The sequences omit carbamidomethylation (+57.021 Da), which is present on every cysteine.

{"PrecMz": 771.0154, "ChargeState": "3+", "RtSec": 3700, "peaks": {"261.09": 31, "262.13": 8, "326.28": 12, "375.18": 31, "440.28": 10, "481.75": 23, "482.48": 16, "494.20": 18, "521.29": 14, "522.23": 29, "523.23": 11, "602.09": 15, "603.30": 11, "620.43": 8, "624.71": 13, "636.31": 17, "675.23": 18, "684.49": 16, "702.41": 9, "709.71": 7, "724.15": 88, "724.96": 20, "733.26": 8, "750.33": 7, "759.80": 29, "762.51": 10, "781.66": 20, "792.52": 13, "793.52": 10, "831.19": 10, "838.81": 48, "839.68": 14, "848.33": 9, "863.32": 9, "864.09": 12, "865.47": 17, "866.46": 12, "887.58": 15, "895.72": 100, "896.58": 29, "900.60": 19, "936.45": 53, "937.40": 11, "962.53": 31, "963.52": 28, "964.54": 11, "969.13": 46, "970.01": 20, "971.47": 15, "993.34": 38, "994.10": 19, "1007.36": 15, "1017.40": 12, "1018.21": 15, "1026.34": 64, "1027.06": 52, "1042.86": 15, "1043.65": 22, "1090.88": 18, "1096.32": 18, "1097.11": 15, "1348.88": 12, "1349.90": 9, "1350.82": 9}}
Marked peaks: y5 (521.29), y6 (620.43), y9 (971.47), y11^2 (602.09), y12^2 (675.23), y13^2 (724.15), y14^2 (781.66), y15^2 (838.81), y16^2 (895.72), y17^2 (969.13), y18^2 (1026.34), y18^3 (684.49), y19^2 (1090.88), b2 (261.09), b3 (375.18), b4 (522.23), b5 (636.31), b6 (750.33), b7 (865.47), b8 (962.53), b6-NH3 (733.26), b7-NH3 (848.33), a4 (494.20), b4 iso1 (523.23)
Peptide candidates:
* MENFNNDPFACVDHVGFAVK (confident)
Precursor mass error: +2.0 ppm
Backbone bonds with an ion: 12 of 19
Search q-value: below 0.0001
From protein: Methylmalonyl-CoA epimerase (H641_01898, U1FEA6)
Location: 1-20
Protein's organism: Cutibacterium granulosum
Neutral mass: 2310.024 Da

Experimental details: Biological source: Cutibacterium granulosum DSM 20700. For digestion, trypsin was used. Spectra from Orbitrap Fusion Lumos, fragmentation method CID. The fragment scans are low resolution (about ±0.5 m/z).